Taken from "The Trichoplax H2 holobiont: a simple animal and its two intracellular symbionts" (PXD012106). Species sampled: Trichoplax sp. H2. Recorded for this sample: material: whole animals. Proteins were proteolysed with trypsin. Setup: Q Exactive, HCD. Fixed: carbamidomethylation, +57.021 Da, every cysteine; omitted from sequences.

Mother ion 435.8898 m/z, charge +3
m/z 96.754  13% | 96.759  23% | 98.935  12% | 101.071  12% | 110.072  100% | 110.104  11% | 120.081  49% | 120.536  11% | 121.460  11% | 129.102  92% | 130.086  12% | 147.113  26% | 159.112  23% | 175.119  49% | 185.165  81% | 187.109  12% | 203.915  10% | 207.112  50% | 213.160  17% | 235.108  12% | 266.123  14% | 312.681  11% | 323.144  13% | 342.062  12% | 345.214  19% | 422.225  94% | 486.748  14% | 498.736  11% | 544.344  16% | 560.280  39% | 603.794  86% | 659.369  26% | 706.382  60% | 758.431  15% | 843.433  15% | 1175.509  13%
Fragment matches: 110.072 Imm-H, 422.225 y8²⁺, 603.794 y11²⁺, 706.382 y7, 207.112 internal SF-CO, 175.119 y1, 120.081 Imm-F, 560.280 y10²⁺, 159.112 a2, 843.433 y8, 486.748 y9²⁺, 187.109 b2, 235.108 internal SF
Peptide: VSFEHGTTSGKR
Conf.: near certain, 99%
Runners-up: n/a
Mods: none
Explained intensity: 56%
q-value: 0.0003
From protein: Fas apoptotic inhibitory molecule 1 (TRIADDRAFT_60855, B3S9C3)
Protein positions: 21-32
Precursor neutral mass: 1304.648 Da
Order not shown by the fragments: G6-K11